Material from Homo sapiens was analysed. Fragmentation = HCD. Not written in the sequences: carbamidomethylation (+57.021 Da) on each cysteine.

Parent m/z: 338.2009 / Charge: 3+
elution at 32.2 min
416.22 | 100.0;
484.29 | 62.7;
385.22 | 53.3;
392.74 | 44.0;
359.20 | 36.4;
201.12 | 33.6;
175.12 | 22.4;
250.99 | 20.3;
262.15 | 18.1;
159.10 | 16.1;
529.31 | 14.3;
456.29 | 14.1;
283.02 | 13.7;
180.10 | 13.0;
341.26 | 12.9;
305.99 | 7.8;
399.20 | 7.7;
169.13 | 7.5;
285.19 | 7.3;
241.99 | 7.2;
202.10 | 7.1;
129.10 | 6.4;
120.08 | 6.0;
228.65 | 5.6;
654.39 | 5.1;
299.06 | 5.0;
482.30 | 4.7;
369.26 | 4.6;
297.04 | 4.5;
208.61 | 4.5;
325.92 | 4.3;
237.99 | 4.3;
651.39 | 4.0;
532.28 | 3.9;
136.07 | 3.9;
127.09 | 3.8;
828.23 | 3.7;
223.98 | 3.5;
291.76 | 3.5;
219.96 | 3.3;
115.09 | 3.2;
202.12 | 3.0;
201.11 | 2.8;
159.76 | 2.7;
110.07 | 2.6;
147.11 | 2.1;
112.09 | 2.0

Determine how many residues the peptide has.
Peptide length = 9 residues.

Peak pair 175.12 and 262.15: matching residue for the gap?
It works out to 87.03, which fits serine (S) (residue mass 87.03).

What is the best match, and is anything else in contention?
IDRVIGPSR
Posterior probability: 99%

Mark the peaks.
- 112.09: immonium R-NH3
- 175.12: y1
- 180.10: y3++
- 201.12: a2
- 202.12: a2 isotope
- 208.61: y4++
- 262.15: y2
- 359.20: y3
- 369.26: int(RVI)
- 385.22: b3
- 392.74: y7++
- 399.20: y4-NH3
- 416.22: y4
- 456.29: a4
- 484.29: b4
- 529.31: y5
- 654.39: b6

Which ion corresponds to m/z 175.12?
Identity of m/z 175.12: y1 - the last residue (R), charge 1+.

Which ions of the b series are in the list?
b3, b4 and b6.

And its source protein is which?
Cytochrome P450 2E1 (CYP2E1, P05181), residues 329 to 337.